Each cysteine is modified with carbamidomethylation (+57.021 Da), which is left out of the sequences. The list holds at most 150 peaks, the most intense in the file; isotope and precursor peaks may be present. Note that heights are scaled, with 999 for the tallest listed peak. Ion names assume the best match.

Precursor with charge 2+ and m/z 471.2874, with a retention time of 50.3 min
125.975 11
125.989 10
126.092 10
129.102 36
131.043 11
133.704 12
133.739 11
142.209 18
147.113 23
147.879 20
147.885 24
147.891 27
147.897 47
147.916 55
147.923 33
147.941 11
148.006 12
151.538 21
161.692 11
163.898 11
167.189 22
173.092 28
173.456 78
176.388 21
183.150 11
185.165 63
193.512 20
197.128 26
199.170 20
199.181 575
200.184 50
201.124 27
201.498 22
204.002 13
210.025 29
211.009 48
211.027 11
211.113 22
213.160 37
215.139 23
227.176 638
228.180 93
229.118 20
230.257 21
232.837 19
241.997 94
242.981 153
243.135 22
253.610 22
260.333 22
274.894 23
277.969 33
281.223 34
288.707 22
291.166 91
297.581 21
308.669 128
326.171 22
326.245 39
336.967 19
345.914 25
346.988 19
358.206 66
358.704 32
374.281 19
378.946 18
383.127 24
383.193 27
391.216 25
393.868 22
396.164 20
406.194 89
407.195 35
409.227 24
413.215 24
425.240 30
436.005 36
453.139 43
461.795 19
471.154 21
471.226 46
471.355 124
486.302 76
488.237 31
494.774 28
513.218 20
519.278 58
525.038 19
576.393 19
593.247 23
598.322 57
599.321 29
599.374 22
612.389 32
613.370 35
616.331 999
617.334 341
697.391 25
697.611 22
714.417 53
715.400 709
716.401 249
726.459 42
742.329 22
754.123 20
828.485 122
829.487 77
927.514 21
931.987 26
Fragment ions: 147.113 -> y1 +K, 291.166 -> y3 +GS, 406.194 -> y4 +D, 519.278 -> y5 +L, 616.331 -> y6 +P, 308.669 -> y6++, 715.400 -> y7 +V, 358.206 -> y7++, 828.485 -> y8 +L, 227.176 -> b2 +IL, 326.245 -> b3 +V, 129.102 -> y1-H2O, 598.322 -> y6-H2O, 697.391 -> y7-H2O, 199.181 -> a2, 185.165 -> internal LV-CO, 197.128 -> internal VP, 201.124 -> internal LD-CO, 213.160 -> internal LV, 229.118 -> internal LD, 326.171 -> internal PLD, 383.193 -> internal PLDG, 425.240 -> internal VPLD, 200.184 -> a2 iso1, 228.180 -> b2 iso1, 358.704 -> y7++ iso1, 407.195 -> y4 iso1, 599.321 -> y6-H2O iso1, 617.334 -> y6 iso1, 716.401 -> y7 iso1, 829.487 -> y8 iso1
Leading candidate: ILVPLDGSK
ID confidence: high
Competing matches: n/a
Mods: none
Chemical formula: C43H76N10O13
Monoisotopic mass: 940.5593 Da
Mass error: +1.0 ppm
Bonds covered: 7 of 8
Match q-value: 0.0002
Neutral mass: 940.560 Da
Residues whose order the peaks leave open: G7-S8

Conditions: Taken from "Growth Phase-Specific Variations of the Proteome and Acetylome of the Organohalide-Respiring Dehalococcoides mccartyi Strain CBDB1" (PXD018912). organism=Dehalococcoides mccartyi CBDB1. The protease here was trypsin.